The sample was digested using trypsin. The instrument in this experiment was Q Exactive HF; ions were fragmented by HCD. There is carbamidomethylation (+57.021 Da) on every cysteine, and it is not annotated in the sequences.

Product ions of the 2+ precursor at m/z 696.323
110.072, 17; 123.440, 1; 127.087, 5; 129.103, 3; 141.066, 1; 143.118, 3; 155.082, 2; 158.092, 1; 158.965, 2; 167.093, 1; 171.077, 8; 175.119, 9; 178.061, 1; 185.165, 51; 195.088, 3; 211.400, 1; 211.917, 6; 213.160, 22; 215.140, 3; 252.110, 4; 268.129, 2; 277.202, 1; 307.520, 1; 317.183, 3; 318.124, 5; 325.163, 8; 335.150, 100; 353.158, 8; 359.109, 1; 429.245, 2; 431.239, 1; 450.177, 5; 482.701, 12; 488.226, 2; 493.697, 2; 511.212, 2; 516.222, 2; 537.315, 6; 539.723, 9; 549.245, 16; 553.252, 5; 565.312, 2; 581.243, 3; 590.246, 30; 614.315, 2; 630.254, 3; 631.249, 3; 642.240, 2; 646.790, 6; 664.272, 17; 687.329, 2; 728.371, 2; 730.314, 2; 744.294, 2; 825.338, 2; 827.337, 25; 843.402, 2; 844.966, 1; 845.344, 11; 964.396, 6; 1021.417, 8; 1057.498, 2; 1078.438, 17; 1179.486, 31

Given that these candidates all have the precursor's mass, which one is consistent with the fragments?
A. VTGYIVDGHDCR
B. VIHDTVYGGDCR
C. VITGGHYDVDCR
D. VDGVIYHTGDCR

Option C.

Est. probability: 99%
Assigned peaks: 335.150 y2, 185.165 a2, 1179.486 y10, 590.246 y10^2, 827.337 y6, 213.160 b2, 1078.438 y9, 110.072 imm. H, 664.272 y5, 549.245 y4, 482.701 y7^2, 175.119 y1, 539.723 y9^2, 353.158 int TGGH, 1021.417 y8, 964.396 y7, 646.790 y11^2, 537.315 a6, 318.124 y2-NH3, 450.177 y3, 252.110 int GGH, 195.088 int GH, 215.140 int IT, 581.243 y10-H2O^2, 843.402 b8, 511.212 y8^2, 1057.498 b10, 565.312 b6, 728.371 b7, 167.093 int GH-CO, 158.092 y1-NH3